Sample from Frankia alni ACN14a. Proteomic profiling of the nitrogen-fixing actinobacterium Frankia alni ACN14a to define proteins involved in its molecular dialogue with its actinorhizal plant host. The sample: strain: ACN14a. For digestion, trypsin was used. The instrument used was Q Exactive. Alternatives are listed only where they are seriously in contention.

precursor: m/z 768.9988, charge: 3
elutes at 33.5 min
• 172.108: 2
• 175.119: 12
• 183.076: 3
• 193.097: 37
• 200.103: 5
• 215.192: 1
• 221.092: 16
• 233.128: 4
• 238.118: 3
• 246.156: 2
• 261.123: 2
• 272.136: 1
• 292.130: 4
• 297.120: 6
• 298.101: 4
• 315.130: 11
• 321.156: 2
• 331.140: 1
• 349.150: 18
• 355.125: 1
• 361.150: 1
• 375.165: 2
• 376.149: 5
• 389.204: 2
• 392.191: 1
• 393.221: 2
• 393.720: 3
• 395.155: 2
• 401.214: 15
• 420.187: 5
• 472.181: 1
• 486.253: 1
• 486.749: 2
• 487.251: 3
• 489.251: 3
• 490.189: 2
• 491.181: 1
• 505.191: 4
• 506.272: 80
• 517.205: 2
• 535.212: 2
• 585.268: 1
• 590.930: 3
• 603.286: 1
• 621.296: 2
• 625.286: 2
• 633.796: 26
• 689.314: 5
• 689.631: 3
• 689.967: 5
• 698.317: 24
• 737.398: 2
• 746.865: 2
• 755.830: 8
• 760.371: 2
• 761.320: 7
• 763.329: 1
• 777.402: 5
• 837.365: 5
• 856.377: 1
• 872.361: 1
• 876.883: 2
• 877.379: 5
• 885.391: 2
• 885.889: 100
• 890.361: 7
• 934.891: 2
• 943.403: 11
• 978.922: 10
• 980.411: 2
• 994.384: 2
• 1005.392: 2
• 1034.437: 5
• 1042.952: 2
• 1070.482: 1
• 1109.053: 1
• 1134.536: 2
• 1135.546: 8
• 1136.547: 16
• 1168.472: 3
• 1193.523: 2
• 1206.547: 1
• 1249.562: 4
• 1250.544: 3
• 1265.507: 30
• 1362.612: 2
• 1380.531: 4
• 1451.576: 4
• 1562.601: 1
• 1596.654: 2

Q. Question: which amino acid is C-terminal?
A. R, arginine.

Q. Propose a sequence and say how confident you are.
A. GYQADPYDEPGGYDRDPYAR
Probability: 99%
Lower-ranked matches: none

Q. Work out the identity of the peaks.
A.
175.119,y(1)
246.156,y(2)
506.272,y(4)
621.296,y(5)
777.402,y(6)
389.204,y(6)++
585.268,y(10)++
633.796,y(11)++
698.317,y(12)++
755.830,y(13)++
837.365,y(14)++
885.889,y(15)++
943.403,y(16)++
978.922,y(17)++
1042.952,y(18)++
221.092,b(2)
349.150,b(3)
420.187,b(4)
535.212,b(5)
392.191,y(3)-NH3
603.286,y(5)-H2O
760.371,y(6)-NH3
1249.562,y(11)-NH3
625.286,y(11)-NH3++
689.314,y(12)-H2O++
876.883,y(15)-H2O++
877.379,y(15)-NH3++
934.891,y(16)-NH3++
1034.437,y(18)-NH3++
331.140,b(3)-H2O
517.205,b(5)-H2O
193.097,a(2)
321.156,a(3)
763.329,p-NH3+++
172.108,int(QA-CO)
200.103,int(QA)
233.128,int(PY-CO)
261.123,int(PY)
272.136,int(DR)
292.130,int(YQ)
315.130,int(QAD)
375.165,int(PGGY)
376.149,int(DPY)
505.191,int(PYDE)

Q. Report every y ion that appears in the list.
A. y1, y2, y4, y5, y6, y10, y11, y12, y13, y14, y15, y16, y17 and y18.

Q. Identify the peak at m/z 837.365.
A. Ion: y(14)++. m/z: 837.365. Corresponds to the last 14 residues (YDEPGGYDRDPYAR), charge 2+.

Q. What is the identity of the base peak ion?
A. That peak, m/z 885.889, is y(15)++: the last 15 residues (PYDEPGGYDRDPYAR), charge 2+.